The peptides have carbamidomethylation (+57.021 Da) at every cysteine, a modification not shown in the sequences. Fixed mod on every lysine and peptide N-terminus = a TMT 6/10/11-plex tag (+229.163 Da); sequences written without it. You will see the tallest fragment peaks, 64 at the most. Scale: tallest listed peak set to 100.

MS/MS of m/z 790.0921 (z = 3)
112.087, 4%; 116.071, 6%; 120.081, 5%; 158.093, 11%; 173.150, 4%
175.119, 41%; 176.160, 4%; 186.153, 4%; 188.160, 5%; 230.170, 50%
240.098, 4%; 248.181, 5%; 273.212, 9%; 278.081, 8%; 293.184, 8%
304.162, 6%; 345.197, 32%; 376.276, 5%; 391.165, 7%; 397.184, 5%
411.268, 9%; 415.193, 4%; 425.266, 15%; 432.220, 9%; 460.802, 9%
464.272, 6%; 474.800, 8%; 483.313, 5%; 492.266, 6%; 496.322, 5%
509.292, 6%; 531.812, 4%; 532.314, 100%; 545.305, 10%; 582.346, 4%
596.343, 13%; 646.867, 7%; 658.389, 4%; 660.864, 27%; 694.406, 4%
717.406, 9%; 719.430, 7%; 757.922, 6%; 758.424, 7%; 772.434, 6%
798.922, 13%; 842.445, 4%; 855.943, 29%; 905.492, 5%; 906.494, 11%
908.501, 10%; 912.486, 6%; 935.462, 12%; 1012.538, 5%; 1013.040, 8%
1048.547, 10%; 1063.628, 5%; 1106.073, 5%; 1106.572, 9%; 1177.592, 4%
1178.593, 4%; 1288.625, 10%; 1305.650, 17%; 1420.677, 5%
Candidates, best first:
- DFKVDQEIM(diox)NIIQER, probability 90%
Error: +1.5 ppm
Cleavages seen: 14 of 14
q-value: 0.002
Protein: NADH dehydrogenase [ubiquinone] 1 beta subcomplex subunit 10 (Ndufb10, Q9DCS9)
Residues: 95-109
Species: Mus musculus
Measured neutral mass: 2367.254 Da
Order not shown by the fragments: none
Fragment ions:
112.087, 4% = imm(R-NH3); 116.071, 6% = ?; 120.081, 5% = imm(F); 158.093, 11% = y1-NH3+; 173.150, 4% = ?
175.119, 41% = y1+; 176.160, 4% = ?; 186.153, 4% = ?; 188.160, 5% = ?; 230.170, 50% = cleaved tag
240.098, 4% = ?; 248.181, 5% = ?; 273.212, 9% = ?; 278.081, 8% = internal-M(diox)N; 293.184, 8% = ?
304.162, 6% = y2+; 345.197, 32% = b1+; 376.276, 5% = ?; 391.165, 7% = internal-IM(diox)N; 397.184, 5% = ?
411.268, 9% = ?; 415.193, 4% = y3-NH3+; 425.266, 15% = b3++; 432.220, 9% = y3+; 460.802, 9% = ?
464.272, 6% = a2+; 474.800, 8% = b4++; 483.313, 5% = ?; 492.266, 6% = b2+; 496.322, 5% = ?
509.292, 6% = ?; 531.812, 4% = ?; 532.314, 100% = b5++; 545.305, 10% = y4+; 582.346, 4% = ?
596.343, 13% = b6++; 646.867, 7% = ?; 658.389, 4% = y5+; 660.864, 27% = b7++; 694.406, 4% = ?
717.406, 9% = b8++; 719.430, 7% = internal-FKVD; 757.922, 6% = ?; 758.424, 7% = ?; 772.434, 6% = y6+
798.922, 13% = b9++; 842.445, 4% = ?; 855.943, 29% = b10++; 905.492, 5% = ?; 906.494, 11% = ?
908.501, 10% = ?; 912.486, 6% = b11++; 935.462, 12% = y7+; 1012.538, 5% = y14++; 1013.040, 8% = y14++ iso1
1048.547, 10% = y8+; 1063.628, 5% = b5+; 1106.073, 5% = ?; 1106.572, 9% = ?; 1177.592, 4% = y9+
1178.593, 4% = y9+ iso1; 1288.625, 10% = y10-NH3+; 1305.650, 17% = y10+; 1420.677, 5% = y11+

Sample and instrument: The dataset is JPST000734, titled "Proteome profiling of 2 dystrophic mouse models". The sample was prepared from Mus musculus. Sample details: strain: C57BL/6 background; material: tibialis anterior muscle; health: mixed: healthy and Duchenne muscular dystrophy models; time: 16 weeks of age; multiplexed genotypes: wild type, mdx, mdx52 (3 mice each); fraction: IEF fraction 34. Protein digestion was performed with trypsin. The fragmentation method was HCD, and the measurements were made on Q Exactive.